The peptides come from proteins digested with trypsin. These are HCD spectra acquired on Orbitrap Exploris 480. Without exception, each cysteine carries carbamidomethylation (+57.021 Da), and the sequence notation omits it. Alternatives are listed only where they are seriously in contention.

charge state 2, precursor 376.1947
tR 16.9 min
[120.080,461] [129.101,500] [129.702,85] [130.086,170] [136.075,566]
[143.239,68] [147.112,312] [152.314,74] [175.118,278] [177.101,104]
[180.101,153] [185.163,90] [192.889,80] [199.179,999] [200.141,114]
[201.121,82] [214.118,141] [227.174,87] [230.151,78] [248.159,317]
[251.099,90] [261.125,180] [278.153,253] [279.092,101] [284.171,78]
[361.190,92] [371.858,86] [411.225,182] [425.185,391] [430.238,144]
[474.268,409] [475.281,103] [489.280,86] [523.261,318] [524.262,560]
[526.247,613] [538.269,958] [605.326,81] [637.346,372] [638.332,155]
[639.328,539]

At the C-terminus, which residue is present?
Residue: lysine (K).

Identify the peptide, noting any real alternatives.
GGVIM[Oxidation]MK
Chance of being right: 0.95

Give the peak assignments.
147.112 = y1, 278.153 = y2, 425.185 = y3, 538.269 = y4, 637.346 = y5, 214.118 = b3, 129.101 = y1-H2O, 130.086 = y1-NH3, 261.125 = y2-NH3, 361.190 = y3-CH4SO

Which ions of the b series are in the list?
b3.

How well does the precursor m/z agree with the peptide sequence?
Taking 376.1957 as the calculated m/z, the error equals -2.6 ppm.